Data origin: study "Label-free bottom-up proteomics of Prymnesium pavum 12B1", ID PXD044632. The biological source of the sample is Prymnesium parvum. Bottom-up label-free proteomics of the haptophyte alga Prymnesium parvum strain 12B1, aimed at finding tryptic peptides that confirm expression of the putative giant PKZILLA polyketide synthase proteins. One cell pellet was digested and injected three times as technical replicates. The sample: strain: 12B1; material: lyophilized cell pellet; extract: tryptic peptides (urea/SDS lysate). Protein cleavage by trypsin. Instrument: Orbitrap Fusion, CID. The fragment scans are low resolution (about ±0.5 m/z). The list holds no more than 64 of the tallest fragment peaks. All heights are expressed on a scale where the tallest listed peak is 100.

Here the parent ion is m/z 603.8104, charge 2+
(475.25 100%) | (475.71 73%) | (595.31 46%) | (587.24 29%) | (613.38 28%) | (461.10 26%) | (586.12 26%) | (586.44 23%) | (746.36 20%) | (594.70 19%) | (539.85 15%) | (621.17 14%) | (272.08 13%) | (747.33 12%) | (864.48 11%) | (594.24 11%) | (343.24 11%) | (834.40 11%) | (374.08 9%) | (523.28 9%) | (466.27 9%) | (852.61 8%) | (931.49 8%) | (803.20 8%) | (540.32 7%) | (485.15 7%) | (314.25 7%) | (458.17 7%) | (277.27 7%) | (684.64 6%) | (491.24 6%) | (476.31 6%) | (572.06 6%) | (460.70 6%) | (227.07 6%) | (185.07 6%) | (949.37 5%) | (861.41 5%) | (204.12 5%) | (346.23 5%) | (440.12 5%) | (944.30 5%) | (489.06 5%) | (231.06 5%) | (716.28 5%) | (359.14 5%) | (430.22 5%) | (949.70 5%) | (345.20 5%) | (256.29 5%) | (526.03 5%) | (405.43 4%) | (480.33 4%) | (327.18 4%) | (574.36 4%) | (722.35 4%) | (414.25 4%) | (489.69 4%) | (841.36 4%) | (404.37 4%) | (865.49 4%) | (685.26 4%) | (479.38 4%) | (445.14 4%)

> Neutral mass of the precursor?
1205.606 Da; that is (m/z − 1.00728) times 2.

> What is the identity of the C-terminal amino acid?
R, arginine.

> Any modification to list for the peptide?
The answer is no.

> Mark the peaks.
272.08: y2, 343.24: y3, 414.25: y4, 613.38: y7, 852.61: y10, 949.70: y11, 475.25: y11(2+), 539.85: y12(2+), 523.28: b6, 594.24: b7, 722.35: b9, 864.48: b11, 327.18: a4, 594.70: parent-H2O(2+), 865.49: b11 iso1

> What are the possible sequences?
GAEPPAAGAAAAPR, probability 99%

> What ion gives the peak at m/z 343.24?
The ion observed at m/z 343.24 is y3. It represents the last 3 residues (APR), charge 1+.